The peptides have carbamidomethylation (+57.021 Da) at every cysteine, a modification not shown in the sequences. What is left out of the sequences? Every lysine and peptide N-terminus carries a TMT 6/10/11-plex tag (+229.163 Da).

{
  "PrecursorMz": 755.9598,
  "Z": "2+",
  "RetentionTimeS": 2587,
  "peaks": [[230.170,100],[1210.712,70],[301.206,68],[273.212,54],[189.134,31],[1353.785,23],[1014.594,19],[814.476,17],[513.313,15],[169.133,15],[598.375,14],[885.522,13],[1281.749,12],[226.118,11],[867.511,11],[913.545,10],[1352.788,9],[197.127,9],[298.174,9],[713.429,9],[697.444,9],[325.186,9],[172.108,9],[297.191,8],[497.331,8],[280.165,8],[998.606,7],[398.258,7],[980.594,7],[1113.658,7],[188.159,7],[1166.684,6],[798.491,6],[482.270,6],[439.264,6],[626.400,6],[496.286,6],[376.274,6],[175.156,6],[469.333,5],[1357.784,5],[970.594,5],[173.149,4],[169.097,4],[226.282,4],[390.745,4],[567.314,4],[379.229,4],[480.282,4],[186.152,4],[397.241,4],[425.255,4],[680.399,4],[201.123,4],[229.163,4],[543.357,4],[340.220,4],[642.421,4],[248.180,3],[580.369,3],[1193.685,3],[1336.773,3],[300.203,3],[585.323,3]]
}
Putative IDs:
1. APVTVTSLPAGVR[Methyl] (probable, 90%)
Mods: methylation on R13
Formula: C65[13C]4H120N17[15N]O19
Intensity explained: 79%
Bond coverage: 9 of 12
Taxon: Homo sapiens
Precursor neutral mass: 1509.905 Da
Explained peaks: y1 (189.134), y5 (513.313), y6 (626.400), y7 (713.429), y8 (814.476), y9 (913.545), y10 (1014.594), y11 (1113.658), y12 (1210.712), b1 (301.206), b2 (398.258), b3 (497.331), b4 (598.375), b5 (697.444), b6 (798.491), b7 (885.522), b8 (998.606), y1-NH3 (172.108), y5-NH3 (496.286), y12-NH3 (1193.685), b4-H2O (580.369), b7-H2O (867.511), b8-H2O (980.594), a1 (273.212), a3 (469.333), internal PA (169.097), internal PV-CO (169.133), internal PV (197.127), internal VT (201.123), internal PAG (226.118), internal PVT-H2O (280.165), internal PVT (298.174), internal PAGV (325.186), internal PVTV (397.241), internal PVTVTS (585.323), whole tag (230.170)

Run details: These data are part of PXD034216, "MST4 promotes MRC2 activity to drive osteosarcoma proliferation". Origin (species): Homo sapiens. Recorded for this sample: strain: SaOS-2; material: osteosarcoma cells; tmt mix: MST4 overexpression and empty vector control, three replicates each. Peptides were produced with trypsin as the protease. Acquisition details: instrument Orbitrap Fusion, fragmentation HCD.